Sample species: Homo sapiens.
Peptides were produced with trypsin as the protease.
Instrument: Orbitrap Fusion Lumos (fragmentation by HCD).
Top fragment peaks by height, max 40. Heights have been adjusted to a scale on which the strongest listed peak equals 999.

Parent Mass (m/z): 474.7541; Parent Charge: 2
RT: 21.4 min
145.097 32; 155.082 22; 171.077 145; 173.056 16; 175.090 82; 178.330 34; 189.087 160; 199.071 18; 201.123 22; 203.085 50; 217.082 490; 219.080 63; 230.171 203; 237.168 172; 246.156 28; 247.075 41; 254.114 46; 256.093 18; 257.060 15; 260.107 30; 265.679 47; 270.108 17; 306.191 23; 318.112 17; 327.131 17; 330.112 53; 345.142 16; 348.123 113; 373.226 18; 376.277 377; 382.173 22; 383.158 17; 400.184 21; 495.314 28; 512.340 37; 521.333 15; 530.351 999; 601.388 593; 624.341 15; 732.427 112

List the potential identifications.
TDMAGPK[TMT6plex] (prob. 0.95)

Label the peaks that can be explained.
155.082 (int(GP)), 175.090 (int(MA-CO)), 189.087 (a2), 199.071 (b2-H2O), 203.085 (int(MA)), 217.082 (b2), 219.080 (int(DM-CO)), 230.171 (intact tag), 247.075 (int(DM)), 260.107 (int(MAG)), 318.112 (int(DMA)), 330.112 (b3-H2O), 348.123 (b3), 376.277 (y1), 512.340 (y3-H2O), 530.351 (y3), 601.388 (y4), 732.427 (y5)